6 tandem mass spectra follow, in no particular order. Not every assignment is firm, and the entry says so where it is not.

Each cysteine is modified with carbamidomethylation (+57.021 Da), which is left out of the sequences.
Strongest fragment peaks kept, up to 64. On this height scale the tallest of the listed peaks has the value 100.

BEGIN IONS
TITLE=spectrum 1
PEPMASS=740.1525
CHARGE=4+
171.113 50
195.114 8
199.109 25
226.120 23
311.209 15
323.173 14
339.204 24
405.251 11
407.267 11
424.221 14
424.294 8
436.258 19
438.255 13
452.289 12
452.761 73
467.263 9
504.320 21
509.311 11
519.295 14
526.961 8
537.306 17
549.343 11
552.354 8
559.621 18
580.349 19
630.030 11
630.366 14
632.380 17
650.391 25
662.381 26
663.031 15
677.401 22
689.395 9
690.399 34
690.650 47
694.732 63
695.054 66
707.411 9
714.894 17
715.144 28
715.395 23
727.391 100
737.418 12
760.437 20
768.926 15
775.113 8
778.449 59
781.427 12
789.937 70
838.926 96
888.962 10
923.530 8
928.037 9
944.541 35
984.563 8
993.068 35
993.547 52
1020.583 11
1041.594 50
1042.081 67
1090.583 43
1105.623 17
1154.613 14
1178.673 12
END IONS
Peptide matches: no peptide assigned
Neutral mass: 2956.581 Da

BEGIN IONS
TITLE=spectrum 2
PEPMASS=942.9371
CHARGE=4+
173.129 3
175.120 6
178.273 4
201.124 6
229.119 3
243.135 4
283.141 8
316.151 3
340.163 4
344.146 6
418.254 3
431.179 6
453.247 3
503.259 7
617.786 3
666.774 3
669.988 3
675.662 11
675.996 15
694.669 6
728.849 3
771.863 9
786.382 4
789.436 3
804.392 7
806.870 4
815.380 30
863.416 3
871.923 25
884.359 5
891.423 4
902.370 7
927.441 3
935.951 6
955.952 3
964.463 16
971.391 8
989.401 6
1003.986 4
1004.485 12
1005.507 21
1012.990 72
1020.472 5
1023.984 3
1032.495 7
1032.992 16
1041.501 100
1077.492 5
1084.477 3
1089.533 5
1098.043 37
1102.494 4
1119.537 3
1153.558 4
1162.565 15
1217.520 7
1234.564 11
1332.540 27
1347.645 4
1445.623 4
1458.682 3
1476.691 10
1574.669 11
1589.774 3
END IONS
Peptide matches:
1. KIS(+79.97)ENSYSLDDLEIGPGQLSSSTFDSEKNESRR (65%)
2. KISENS(+79.97)YSLDDLEIGPGQLSSSTFDSEKNESRR (30%)
Neutral mass: 3767.719 Da
Ions assigned under the best match:
| m/z | ion |
|---|---|
| 173.129 | SL-CO internal |
| 175.120 | y1 |
| 201.124 | SL internal |
| 229.119 | LD internal |
| 243.135 | LE internal |
| 283.141 | PGQ internal |
| 316.151 | SLD internal |
| 340.163 | GPGQ internal |
| 344.146 | LDD internal |
| 418.254 | y3 |
| 431.179 | SLDD internal |
| 503.259 | y8++ |
| 617.786 | b11-H3PO4++ |
| 666.774 | b11++ |
| 675.662 | y18+++ |
| 675.996 | y18+++ iso1 |
| 694.669 | y19+++ |
| 771.863 | y13++ |
| 789.436 | y6 |
| 804.392 | b7-H3PO4 |
| 806.870 | y14-NH3++ |
| 815.380 | y14++ |
| 863.416 | y15-NH3++ |
| 871.923 | y15++ |
| 884.359 | b7-H2O |
| 891.423 | b8-H3PO4 |
| 902.370 | b7 |
| 935.951 | y16++ |
| 955.952 | y17-NH3++ |
| 964.463 | y17++ |
| 971.391 | b8-H2O |
| 989.401 | b8 |
| 1003.986 | y18-H2O++ |
| 1005.507 | y8 |
| 1012.990 | y18++ |
| 1032.495 | y19-H2O++ |
| 1032.992 | y19-NH3++ |
| 1041.501 | y19++ |
| 1084.477 | b9-H2O |
| 1089.533 | y20-NH3++ |
| 1098.043 | y20++ |
| 1102.494 | b9 |
| 1119.537 | b10-H3PO4 |
| 1153.558 | y21-H2O++ |
| 1162.565 | y21++ |
| 1217.520 | b10 |
| 1234.564 | b11-H3PO4 |
| 1332.540 | b11 |
| 1347.645 | b12-H3PO4 |
| 1445.623 | b12 |
| 1476.691 | b13-H3PO4 |
| 1574.669 | b13 |
| 1589.774 | b14-H3PO4 |

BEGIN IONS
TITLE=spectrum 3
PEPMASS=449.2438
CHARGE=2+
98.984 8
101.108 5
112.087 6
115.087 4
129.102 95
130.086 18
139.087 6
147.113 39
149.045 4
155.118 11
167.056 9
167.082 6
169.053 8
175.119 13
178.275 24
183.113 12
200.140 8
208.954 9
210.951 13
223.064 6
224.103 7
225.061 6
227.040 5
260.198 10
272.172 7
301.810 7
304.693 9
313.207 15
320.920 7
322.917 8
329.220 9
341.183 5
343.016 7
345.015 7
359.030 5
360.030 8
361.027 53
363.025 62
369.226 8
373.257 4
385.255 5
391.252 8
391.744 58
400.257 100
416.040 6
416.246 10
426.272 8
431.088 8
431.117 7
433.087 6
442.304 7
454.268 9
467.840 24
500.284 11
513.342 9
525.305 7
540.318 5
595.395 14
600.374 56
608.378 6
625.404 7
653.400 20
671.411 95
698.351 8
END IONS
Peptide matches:
1. KASAIS(+79.97)IK (95%)
Modified residues: phosphorylation on S6 | Neutral mass: 896.473 Da
Ions assigned:
| m/z | ion |
|---|---|
| 101.108 | a1 |
| 129.102 | y1-H2O |
| 130.086 | y1-NH3 |
| 147.113 | y1 |
| 183.113 | b2-NH3 |
| 200.140 | b2 |
| 260.198 | y2 |
| 329.220 | y3-H3PO4 |
| 341.183 | b4-NH3 |
| 400.257 | precursor-H3PO4++ |
| 442.304 | y4-H3PO4 |
| 454.268 | b5-NH3 |
| 513.342 | y5-H3PO4 |
| 540.318 | b6-H3PO4 |
| 600.374 | y6-H3PO4 |
| 653.400 | b7-H3PO4 |
| 671.411 | y7-H3PO4 |
| 698.351 | y6 |

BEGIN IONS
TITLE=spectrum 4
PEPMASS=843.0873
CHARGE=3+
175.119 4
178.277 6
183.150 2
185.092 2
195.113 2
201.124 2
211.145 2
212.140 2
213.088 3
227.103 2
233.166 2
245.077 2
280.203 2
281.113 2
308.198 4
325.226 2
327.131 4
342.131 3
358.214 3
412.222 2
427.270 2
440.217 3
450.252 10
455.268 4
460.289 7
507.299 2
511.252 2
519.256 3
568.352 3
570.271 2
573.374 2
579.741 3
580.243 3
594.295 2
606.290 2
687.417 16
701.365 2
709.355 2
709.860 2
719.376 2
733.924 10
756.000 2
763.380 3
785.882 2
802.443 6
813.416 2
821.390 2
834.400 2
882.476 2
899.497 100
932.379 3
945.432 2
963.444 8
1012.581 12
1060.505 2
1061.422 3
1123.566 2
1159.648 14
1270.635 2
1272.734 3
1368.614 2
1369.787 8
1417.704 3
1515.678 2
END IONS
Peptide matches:
1. S(+79.97)SKSFSLDEPPLFIPDNIATIR (30%)
2. SSKS(+79.97)FSLDEPPLFIPDNIATIR (25%)
3. SS(+79.97)KSFSLDEPPLFIPDNIATIR (20%)
4. SSKSFS(+79.97)LDEPPLFIPDNIATIR (20%)
Neutral mass: 2526.240 Da
Ions assigned under the best match:
| m/z | ion |
|---|---|
| 175.119 | y1 |
| 183.150 | PL-CO internal |
| 185.092 | PD-CO internal |
| 195.113 | PP internal |
| 201.124 | SL internal |
| 211.145 | PL internal |
| 213.088 | PD internal |
| 227.103 | EP internal |
| 245.077 | DE internal |
| 308.198 | PPL internal |
| 327.131 | PDN internal |
| 342.131 | DEP internal |
| 358.214 | PLF internal |
| 440.217 | IPDN internal |
| 450.252 | y8++ |
| 455.268 | PPLF internal |
| 460.289 | y4 |
| 511.252 | PDNIA internal |
| 519.256 | b5-H3PO4 |
| 568.352 | PPLFI internal |
| 573.374 | y5 |
| 579.741 | b10++ |
| 580.243 | b10++ iso1 |
| 606.290 | b6-H3PO4 |
| 687.417 | y6 |
| 709.355 | b13-H3PO4++ |
| 709.860 | b13-H3PO4++ iso1 |
| 719.376 | b7-H3PO4 |
| 733.924 | y13++ |
| 802.443 | y7 |
| 834.400 | b8-H3PO4 |
| 882.476 | y8-NH3 |
| 899.497 | y8 |
| 932.379 | b8 |
| 963.444 | b9-H3PO4 |
| 1012.581 | y9 |
| 1060.505 | b10-H3PO4 |
| 1061.422 | b9 |
| 1159.648 | y10 |
| 1270.635 | b12-H3PO4 |
| 1272.734 | y11 |
| 1368.614 | b12 |
| 1369.787 | y12 |
| 1417.704 | b13-H3PO4 |
| 1515.678 | b13 |

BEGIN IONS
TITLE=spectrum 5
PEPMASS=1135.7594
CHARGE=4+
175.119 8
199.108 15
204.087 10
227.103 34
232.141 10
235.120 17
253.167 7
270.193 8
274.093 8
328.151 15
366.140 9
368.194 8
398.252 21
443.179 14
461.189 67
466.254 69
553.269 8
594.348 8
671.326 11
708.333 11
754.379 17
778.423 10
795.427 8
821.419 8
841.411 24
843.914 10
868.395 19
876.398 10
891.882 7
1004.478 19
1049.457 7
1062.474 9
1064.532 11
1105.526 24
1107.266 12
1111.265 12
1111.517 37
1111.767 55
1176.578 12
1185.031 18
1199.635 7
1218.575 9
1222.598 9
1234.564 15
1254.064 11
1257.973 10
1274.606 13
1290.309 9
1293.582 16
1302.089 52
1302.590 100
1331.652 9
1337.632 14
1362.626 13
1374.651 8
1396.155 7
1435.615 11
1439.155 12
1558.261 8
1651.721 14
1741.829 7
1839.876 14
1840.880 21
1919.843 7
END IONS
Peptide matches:
1. IRQPS(+79.97)VDLTDDDQTSSVPHSAISDIMSSDQETYSCKPHGR (98%)
Modified residues: phosphorylation on S5 | Neutral mass: 4539.008 Da
Ions assigned:
| m/z | ion |
|---|---|
| 175.119 | y1 |
| 232.141 | y2 |
| 235.120 | PH internal |
| 253.167 | b2-NH3 |
| 270.193 | b2 |
| 398.252 | b3 |
| 466.254 | y4 |
| 553.269 | y9++ |
| 594.348 | y5 |
| 754.379 | y6 |
| 778.423 | b7-H3PO4 |
| 841.411 | y7 |
| 868.395 | y23+++ |
| 876.398 | b7 |
| 891.882 | y15++ |
| 1004.478 | y8 |
| 1049.457 | y18++ |
| 1105.526 | y9 |
| 1111.265 | precursor-H3PO4++++ |
| 1111.517 | precursor-H3PO4++++ iso1 |
| 1111.767 | precursor-H3PO4++++ iso2 |
| 1185.031 | y21++ |
| 1222.598 | b11-H3PO4 |
| 1234.564 | y10 |
| 1293.582 | y35+++ |
| 1302.089 | y23++ |
| 1302.590 | y23++ iso1 |
| 1337.632 | b12-H3PO4 |
| 1362.626 | y11 |
| 1396.155 | b26-H3PO4++ |
| 1435.615 | b12 |
| 1651.721 | y14 |
| 1839.876 | b17-H3PO4 |
| 1840.880 | b17-H3PO4 iso1 |
| 1919.843 | b17-H2O |

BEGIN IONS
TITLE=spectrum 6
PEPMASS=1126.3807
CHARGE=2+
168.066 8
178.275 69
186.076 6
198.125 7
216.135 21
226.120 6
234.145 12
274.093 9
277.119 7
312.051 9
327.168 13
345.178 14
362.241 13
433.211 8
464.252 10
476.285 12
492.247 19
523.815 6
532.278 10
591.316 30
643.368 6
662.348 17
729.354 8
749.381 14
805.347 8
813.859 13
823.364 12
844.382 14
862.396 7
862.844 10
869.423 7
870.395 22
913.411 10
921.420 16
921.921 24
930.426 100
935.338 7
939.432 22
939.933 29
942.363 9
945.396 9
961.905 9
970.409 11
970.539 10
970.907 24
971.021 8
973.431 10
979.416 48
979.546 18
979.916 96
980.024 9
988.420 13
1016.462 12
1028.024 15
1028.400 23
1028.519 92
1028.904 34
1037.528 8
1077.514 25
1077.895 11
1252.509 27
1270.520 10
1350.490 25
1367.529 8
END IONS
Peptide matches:
1. SKEFVS(+79.97)S(+79.97)DES(+79.97)S(+79.97)SGENKSK (50%)
2. SKEFVSS(+79.97)DES(+79.97)S(+79.97)S(+79.97)GENKSK (25%)
3. SKEFVS(+79.97)SDES(+79.97)S(+79.97)S(+79.97)GENKSK (20%)
4. SKEFVS(+79.97)S(+79.97)DES(+79.97)SS(+79.97)GENKSK (5%)
Neutral mass: 2250.747 Da
Ions assigned under the best match:
| m/z | ion |
|---|---|
| 198.125 | b2-H2O |
| 216.135 | b2 |
| 234.145 | y2 |
| 327.168 | b3-H2O |
| 345.178 | b3 |
| 362.241 | y3 |
| 464.252 | a4 |
| 476.285 | y4 |
| 492.247 | b4 |
| 591.316 | b5 |
| 662.348 | y6 |
| 749.381 | y7 |
| 942.363 | b8-H3PO4 |

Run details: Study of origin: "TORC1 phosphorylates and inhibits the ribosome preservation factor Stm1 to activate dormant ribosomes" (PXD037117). The study's record names Saccharomyces cerevisiae and Homo sapiens. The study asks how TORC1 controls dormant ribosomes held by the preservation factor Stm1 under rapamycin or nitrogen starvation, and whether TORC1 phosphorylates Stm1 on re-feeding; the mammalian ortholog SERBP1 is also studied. Data acquired on Orbitrap Fusion Lumos.